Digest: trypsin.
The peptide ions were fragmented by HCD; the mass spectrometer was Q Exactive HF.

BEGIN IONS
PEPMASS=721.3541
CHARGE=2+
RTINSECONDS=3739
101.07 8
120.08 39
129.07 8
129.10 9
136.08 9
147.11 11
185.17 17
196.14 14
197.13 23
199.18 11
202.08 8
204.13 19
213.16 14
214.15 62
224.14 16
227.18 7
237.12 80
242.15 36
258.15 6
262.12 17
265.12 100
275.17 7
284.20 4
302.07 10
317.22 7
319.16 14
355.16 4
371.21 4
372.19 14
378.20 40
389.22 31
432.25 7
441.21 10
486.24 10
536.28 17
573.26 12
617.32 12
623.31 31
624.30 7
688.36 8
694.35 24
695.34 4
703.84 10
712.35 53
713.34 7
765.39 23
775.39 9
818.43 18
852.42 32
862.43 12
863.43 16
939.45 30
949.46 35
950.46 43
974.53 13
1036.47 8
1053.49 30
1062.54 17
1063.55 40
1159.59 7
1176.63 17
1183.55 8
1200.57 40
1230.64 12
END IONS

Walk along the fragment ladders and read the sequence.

The precursor has m/z 721.3541 and charge 2+, which gives a neutral mass of 1440.694 Da.

y series from the C-terminal end, starting value H2O + H+ (19.018):
y1 147.11: +128.09 = K
y2 275.17: +128.06 = Q
y4 536.28: +261.11 = perhaps F + N (order unknown)
y5 623.31: +87.03 = S
y6 694.35: +71.04 = A
y7 765.39: +71.04 = A
y8 852.42: +87.03 = S
y9 939.45: +87.03 = S
y11 1200.57: +261.12 = perhaps F + N (order unknown)
Final y -> MH+: 241.13 = perhaps L/I + Q (order unknown)

b series, N-terminal end first, starting from the mass of a proton (1.007):
b2 242.15: +241.14 = perhaps L/I + Q (order unknown)
b3 389.22: +147.07 = F
b 1053.49: +664.27 = a stretch of undetermined residues
MH+ less water exceeds the last b ion by 370.20, corresponding to a stretch of undetermined residues

Joining the ladders at b 389.22 and y 939.45: 114.04 = N
Joining the ladders at b 1053.49 and y 536.28: 147.06 = F
Joining the ladders at b 1053.49 and y 275.17: 114.05 = N

From these steps alone: [241.14 Da]FNSSAASFNQK.

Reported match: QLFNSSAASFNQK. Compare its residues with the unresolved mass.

QL accounts for the 241.14 gap (calc. 241.143).
Total: 1440.700 Da calculated, 1440.694 Da from the precursor.

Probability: 99%
Annotation: 214.15: a(2)+; 712.35: precursor-H2O++; 1200.57: y(11)+; 120.08: imm(F); 242.15: b(2)+; 852.42: y(8)+; 389.22: b(3)+; 623.31: y(5)+; 939.45: y(9)+; 1053.49: b(10)+; 694.35: y(6)+; 765.39: y(7)+; 536.28: y(4)+; 262.12: internal-FN; 224.14: b(2)-H2O+; 372.19: b(3)-NH3+; 573.26: b(5)-NH3+; 147.11: y(1)+; 486.24: b(4)-NH3+; 129.10: y(1)-H2O+; 1036.47: b(10)-NH3+; 202.08: internal-NS; 101.07: a(1)+; 1183.55: y(11)-NH3+; 275.17: y(2)+; 258.15: y(2)-NH3+; 371.21: b(3)-H2O+
Probably mixed in: LVAGQGVGDETVIGK [z=2] - 204.13: y(2)+; 213.16: b(2)+; 284.20: b(3)+; 317.22: y(3)+; 818.43: y(8)+; 1159.59: y(12)+